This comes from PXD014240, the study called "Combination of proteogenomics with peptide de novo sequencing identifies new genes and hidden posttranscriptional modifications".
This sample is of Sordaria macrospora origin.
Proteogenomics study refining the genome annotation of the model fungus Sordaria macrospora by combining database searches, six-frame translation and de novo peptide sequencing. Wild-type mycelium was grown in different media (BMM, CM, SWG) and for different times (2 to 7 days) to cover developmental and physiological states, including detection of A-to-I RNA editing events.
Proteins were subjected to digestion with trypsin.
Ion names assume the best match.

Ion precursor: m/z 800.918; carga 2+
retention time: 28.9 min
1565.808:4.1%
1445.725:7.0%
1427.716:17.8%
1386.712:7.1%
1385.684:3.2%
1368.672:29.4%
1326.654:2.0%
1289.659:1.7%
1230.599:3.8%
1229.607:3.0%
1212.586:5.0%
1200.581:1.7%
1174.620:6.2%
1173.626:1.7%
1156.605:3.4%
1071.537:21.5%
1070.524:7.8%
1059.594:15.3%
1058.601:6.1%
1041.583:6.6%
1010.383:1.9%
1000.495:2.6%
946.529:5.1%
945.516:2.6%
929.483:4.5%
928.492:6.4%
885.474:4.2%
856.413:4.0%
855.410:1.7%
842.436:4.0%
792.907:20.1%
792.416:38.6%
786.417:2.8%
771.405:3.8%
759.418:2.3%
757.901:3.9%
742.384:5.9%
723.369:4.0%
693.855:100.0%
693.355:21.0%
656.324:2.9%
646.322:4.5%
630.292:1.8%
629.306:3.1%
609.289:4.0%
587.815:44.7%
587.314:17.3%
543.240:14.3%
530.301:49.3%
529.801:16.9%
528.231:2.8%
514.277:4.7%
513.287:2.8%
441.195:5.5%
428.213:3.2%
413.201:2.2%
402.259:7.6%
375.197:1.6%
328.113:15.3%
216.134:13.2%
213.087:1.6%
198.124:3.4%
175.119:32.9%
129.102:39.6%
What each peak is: 175.119 is y1 +R, 402.259 is y3 +AR, 646.322 is y5 +DE, 759.418 is y6 +L, 945.516 is y8 +SV, 1058.601 is y9 +L, 529.801 is y9^2, 1173.626 is y10 +D, 587.314 is y10^2, 1385.684 is y12 +PD, 693.355 is y12^2, 216.134 is b2 +SK, 428.213 is b4 +PD, 543.240 is b5 +D, 656.324 is b6 +L, 842.436 is b8 +SV, 1070.524 is b10 +LD, 513.287 is y4-18, 514.277 is y4-17, 629.306 is y5-17, 742.384 is y6-17, 928.492 is y8-17, 1041.583 is y9-17, 1156.605 is y10-17, 1368.672 is y12-17, 198.124 is b2-18, 413.201 is b8-17^2, 792.416 is precursor-17^2, 328.113 is int. PDD, 441.195 is int. PDDL, 528.231 is int. PDDLS
Sequence: SKPDDLSVLDEARR, probability 99%
Cleavages seen: 9 of 13
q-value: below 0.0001
Taxon: Sordaria macrospora
Measured neutral mass: 1599.821 Da
Stretches of unproven order: S1-K2, P3-D4, S7-V8, A12-R13